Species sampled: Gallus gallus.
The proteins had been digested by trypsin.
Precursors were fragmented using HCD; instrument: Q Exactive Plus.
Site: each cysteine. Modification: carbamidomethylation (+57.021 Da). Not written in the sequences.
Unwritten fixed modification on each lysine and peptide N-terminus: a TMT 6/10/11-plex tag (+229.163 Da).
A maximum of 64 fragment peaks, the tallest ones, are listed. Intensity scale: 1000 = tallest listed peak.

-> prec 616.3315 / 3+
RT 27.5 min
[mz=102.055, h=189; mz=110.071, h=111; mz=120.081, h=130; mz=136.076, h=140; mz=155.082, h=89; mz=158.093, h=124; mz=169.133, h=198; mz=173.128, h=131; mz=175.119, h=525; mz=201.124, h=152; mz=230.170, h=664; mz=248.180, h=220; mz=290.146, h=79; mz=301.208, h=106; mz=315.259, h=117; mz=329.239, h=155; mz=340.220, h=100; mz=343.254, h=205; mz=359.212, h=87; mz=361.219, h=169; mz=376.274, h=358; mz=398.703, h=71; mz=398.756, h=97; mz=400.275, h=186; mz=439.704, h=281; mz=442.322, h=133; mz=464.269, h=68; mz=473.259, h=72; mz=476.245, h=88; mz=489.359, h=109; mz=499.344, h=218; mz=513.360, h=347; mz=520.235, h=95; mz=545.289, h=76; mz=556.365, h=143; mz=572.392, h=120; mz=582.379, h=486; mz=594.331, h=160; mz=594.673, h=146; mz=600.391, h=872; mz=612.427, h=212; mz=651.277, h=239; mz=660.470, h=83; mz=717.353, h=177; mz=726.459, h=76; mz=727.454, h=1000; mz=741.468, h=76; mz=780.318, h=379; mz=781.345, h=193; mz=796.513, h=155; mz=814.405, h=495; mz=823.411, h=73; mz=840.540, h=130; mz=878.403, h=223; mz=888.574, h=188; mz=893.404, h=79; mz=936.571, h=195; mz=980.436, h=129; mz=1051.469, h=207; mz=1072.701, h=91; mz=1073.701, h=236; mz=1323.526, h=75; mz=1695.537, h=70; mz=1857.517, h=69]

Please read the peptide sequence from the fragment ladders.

For precursor m/z 616.3315 and charge 3+: neutral mass 1845.973 Da.

Start at 19.018 (water plus a proton) and follow the y series from the C-terminus:
y1 175.119: +156.101 = R
y2 290.146: +115.027 = D
y4 520.235: +230.089 = a gap, perhaps E + T, or M + V
y5 651.277: +131.042 = M
y6 780.318: +129.041 = E
y7 893.404: +113.086 = L/I
y8 980.436: +87.032 = S
y9 1051.469: +71.033 = A
Last y ion to MH+: 795.51 = an unresolved gap

b series read N-terminus first; origin at a proton (1.007):
b1 329.239: +328.232 = V with the terminal +229.16
b2 442.322: +113.083 = L/I
b3 499.344: +57.022 = G
b4 600.391: +101.047 = T
b6 796.513: +196.122 = a gap, perhaps P + V

These singly charged ions give only part of the sequence: VLGT[196.122]ASLEM[230.089]DR. Any L could be I.

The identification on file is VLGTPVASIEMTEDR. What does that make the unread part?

196.122 Da is PV, whose residues add up to 196.121.
230.089 Da is TE, whose residues add up to 230.090.
Whole peptide: calculated 1845.971 Da, measured 1845.973.

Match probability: 99%
Fragment ions: 102.055 (immonium E); 158.093 (y1-NH3); 175.119 (y1); 230.170 (intact tag); 290.146 (y2); 329.239 (b1); 442.322 (b2); 499.344 (b3); 520.235 (y4); 582.379 (b4-H2O); 600.391 (b4); 651.277 (y5); 780.318 (y6); 796.513 (b6); 893.404 (y7); 936.571 (b8-H2O); 980.436 (y8); 1051.469 (y9)